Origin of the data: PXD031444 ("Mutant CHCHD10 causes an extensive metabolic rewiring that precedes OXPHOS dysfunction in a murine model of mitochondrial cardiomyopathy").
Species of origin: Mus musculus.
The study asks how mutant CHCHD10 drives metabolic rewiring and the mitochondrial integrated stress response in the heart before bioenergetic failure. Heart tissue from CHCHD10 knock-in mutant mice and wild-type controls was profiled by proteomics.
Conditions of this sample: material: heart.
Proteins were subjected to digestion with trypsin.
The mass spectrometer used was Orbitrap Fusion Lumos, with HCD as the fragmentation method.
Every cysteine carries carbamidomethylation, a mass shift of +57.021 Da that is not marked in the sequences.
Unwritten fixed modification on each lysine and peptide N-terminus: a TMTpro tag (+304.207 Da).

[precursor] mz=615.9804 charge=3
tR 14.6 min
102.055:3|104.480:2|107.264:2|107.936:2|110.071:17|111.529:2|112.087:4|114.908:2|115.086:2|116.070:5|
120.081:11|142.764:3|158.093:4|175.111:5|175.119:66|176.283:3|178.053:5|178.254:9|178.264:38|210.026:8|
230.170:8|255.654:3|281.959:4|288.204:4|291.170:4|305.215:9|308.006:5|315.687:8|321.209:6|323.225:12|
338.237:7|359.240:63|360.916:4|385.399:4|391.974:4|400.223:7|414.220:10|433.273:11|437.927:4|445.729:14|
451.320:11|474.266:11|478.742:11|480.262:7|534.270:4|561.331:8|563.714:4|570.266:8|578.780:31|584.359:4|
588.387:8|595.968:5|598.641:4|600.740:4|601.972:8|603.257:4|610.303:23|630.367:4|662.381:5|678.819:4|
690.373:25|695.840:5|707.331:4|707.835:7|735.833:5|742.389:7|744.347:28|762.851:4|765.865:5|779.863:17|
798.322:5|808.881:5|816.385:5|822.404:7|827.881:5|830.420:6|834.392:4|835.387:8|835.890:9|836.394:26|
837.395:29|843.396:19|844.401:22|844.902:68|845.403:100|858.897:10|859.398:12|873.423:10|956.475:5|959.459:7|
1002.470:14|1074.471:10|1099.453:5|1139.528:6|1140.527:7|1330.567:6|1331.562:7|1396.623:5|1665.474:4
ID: QQEHEMERDAIR (0.99)
PTMs: only the fixed ones; Monoisotopic mass: 1844.9124 Da; Mass error: +3.8 ppm; Share of listed intensity explained: 42%; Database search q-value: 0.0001; From protein: Large ribosomal subunit protein mL40 (Mrpl40, Q9Z2Q5); Species: Mus musculus; Order not fixed by the main ion series: M6-E7
Ion assignments:
  175.12 y1
  359.24 y3
  578.78 y9(2+)
  744.35 b9(2+)
  690.37 b3
  610.30 p-NH3(3+)
  779.86 b10(2+)
  110.07 immonium H
  445.73 y7(2+)
  1002.47 y8-NH3
  474.27 y4
  433.27 b1
  478.74 b5(2+)
  414.22 b4(2+)
  873.42 y7-NH3
  305.22 tag ion
  570.27 y9-NH3(2+)
  315.69 y5(2+)
  561.33 b2
  1140.53 y9-NH3 M+1
  707.84 y11(2+) M+1
  742.39 y6-NH3
  1139.53 y9-NH3
  1396.62 y11-NH3
  956.48 b5
  735.83 b9-NH3(2+)
  662.38 a3
  158.09 y1-NH3
  707.33 y11(2+)
  630.37 y5
  112.09 immonium R-NH3
  288.20 y2
  102.06 immonium E